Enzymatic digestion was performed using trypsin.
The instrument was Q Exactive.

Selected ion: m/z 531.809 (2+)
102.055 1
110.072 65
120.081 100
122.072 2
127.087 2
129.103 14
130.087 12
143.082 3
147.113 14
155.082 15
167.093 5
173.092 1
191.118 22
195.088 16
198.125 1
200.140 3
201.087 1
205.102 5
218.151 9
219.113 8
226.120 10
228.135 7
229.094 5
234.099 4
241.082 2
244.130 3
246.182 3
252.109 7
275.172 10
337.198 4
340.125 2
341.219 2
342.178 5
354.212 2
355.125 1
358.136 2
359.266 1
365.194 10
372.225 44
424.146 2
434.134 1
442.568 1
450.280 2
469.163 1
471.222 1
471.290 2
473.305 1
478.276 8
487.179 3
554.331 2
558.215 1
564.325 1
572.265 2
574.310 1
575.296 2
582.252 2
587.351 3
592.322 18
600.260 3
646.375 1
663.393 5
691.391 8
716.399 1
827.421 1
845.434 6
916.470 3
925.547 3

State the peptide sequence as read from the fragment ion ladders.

Since the precursor at m/z 531.809 has charge 2+, its neutral mass is 1061.603 Da.

y ions read from the C-terminal end; the starting point is water plus a proton (19.018):
y1 147.113: +128.095 = K
y2 218.151: +71.038 = A
y3 275.172: +57.021 = G
y4 372.225: +97.053 = P
y5 471.290: +99.065 = V
y ion 925.547: +454.257 = a gap that this step does not resolve
Spacing between the final y ion and MH+: 137.06 = H

b-ion ladder, read starting at the N-terminus, from a single proton (1.007):
b2 195.088: +194.081 = possibly G + H
b3 252.109: +57.021 = G
b4 365.194: +113.085 = L/I
b5 478.276: +113.082 = L/I
b6 592.322: +114.046 = N
b7 691.391: +99.069 = V

Joining the ladders at b 195.088 and y 925.547: 57.02 = G

The matched sequence, HGGLLNVPGAK, has a theoretical mass of 1061.598 Da. Note that the steps do not separate L from I.

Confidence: almost certain
Marked peaks:
- imm. H, 110.072
- int(PG-CO), 127.087
- y1-H2O, 129.103
- y1-NH3, 130.087
- y1, 147.113
- int(PG), 155.082
- a2, 167.093
- b2, 195.088
- y2-H2O, 200.140
- y2, 218.151
- int(PGA), 226.120
- int(LN), 228.135
- b3-H2O, 234.099
- b3, 252.109
- y3, 275.172
- a4, 337.198
- int(LLN), 341.219
- y4-H2O, 354.212
- b4, 365.194
- y4, 372.225
- y5, 471.290
- b5, 478.276
- a6, 564.325
- b6-H2O, 574.310
- b6-NH3, 575.296
- b6, 592.322
- a7, 663.393
- b7, 691.391
- y10, 925.547
Further peaks fit a co-eluting peptide: FAEENNLVK, 2+, precursor 532.28. Ions: b2 219.113, y2 246.182, y3 359.266, y5 587.351, y6 716.399, y7 845.434, y8 916.470